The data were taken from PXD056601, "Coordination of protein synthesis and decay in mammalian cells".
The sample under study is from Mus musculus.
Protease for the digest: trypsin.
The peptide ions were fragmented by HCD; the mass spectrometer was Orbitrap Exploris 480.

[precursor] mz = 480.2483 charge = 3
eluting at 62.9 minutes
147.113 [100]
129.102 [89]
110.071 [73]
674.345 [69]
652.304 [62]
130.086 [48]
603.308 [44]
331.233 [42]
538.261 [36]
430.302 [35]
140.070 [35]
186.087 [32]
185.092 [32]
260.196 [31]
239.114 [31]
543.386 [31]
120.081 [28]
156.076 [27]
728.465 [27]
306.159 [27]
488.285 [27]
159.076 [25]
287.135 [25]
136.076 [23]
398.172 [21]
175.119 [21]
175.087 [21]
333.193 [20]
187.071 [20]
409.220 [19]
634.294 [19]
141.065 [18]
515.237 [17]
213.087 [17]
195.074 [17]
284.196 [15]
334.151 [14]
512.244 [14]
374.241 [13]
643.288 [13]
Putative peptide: HTLGENIADNGGLK, probability 99%
PTMs: none
Elemental formula: C60H99N19O22
Monoisotopic mass: 1437.7212 Da
Error: +1.3 ppm
Backbone bonds with an ion: 10 of 13
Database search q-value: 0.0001
Source protein: Endothelin-converting enzyme 1 (Ece1, Q4PZA2)
Taxon: Mus musculus
Measured neutral mass: 1437.723 Da
Stretches of unproven order: H1-T2, L3-G4
Annotation:
147.11 → y1+
260.20 → y2+
374.24 → y4+
488.29 → y5+
603.31 → y6+
674.35 → y7+
239.11 → b2+
409.22 → b4+
538.26 → b5+
652.30 → b6+
129.10 → y1-H2O+
130.09 → y1-NH3+
634.29 → b6-H2O+
159.08 → internal-GE-CO
187.07 → internal-GE
110.07 → immonium H